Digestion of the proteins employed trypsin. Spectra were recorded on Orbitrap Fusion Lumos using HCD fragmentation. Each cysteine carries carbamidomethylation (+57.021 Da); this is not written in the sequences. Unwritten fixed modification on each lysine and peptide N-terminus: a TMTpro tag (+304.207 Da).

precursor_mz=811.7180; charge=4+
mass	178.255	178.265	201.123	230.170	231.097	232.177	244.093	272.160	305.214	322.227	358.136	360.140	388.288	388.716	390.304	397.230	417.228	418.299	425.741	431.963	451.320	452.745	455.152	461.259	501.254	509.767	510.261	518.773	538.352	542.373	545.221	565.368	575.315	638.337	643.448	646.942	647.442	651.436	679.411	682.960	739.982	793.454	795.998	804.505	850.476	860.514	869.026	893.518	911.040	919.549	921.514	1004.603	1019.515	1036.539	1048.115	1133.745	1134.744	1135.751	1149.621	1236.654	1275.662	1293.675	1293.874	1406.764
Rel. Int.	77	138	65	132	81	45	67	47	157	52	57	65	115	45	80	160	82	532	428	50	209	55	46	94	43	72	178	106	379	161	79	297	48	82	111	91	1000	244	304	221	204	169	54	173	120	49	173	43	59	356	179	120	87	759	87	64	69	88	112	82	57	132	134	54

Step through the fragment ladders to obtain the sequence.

Precursor neutral mass is 3242.843 Da (m/z 811.7180, charge state 4+).

The y ladder begins at 19.018 (water plus a proton) and is read from the C-terminus:
y1 451.320: +432.302 = K(+304.21)
y2 538.352: +87.032 = S
y3 651.436: +113.084 = L/I
y ion 1293.874: +642.438 = a gap, left open
From the final y ion to the whole peptide (MH+): 1949.98 = a gap, left open

From the N-terminus, the b series, with one proton (1.007) as its origin:
b1 418.299: +417.292 = L/I with the terminal +304.21
b2 565.368: +147.069 = F
b3 679.411: +114.043 = N
b4 793.454: +114.043 = N
b5 850.476: +57.022 = G
b6 921.514: +71.038 = A
b7 1036.539: +115.025 = D
b8 1149.621: +113.082 = L/I
b9 1236.654: +87.033 = S
b10 1293.675: +57.021 = G
b11 1406.764: +113.089 = L/I

Joining the ladders at b 1406.764 and y 1293.874: 544.22 = a gap, left open

From these steps alone: LFNNGADLSGL[gap 544.22][gap 642.438]LSK. I and L are not distinguished.

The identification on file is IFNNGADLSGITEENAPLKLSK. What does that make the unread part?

544.22 = TEENA (calculated 544.213)
642.438 = PLK[TMTpro] (calculated 642.439)
Calculated mass 3242.833 Da; observed 3242.843 Da.

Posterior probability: 0.99
Assigned peaks:
451.320	y1
538.352	y2
651.436	y3
542.373	y4++
1293.874	y6
647.442	y6++
431.963	y6+++
682.960	y7++
739.982	y8++
804.505	y9++
869.026	y10++
919.549	y11++
1004.603	y13++
1048.115	y14++
418.299	b1
565.368	b2
679.411	b3
793.454	b4
850.476	b5
921.514	b6
1036.539	b7
1149.621	b8
1236.654	b9
1293.675	b10
1406.764	b11
795.998	y9-NH3++
860.514	y10-NH3++
911.040	y11-NH3++
1019.515	b7-NH3
1275.662	b10-H2O
390.304	a1
893.518	a6
201.123	internal LS
231.097	internal TE
244.093	internal EN
272.160	internal GIT
358.136	internal NGAD
360.140	internal TEE
643.448	internal PLK
305.214	intact tag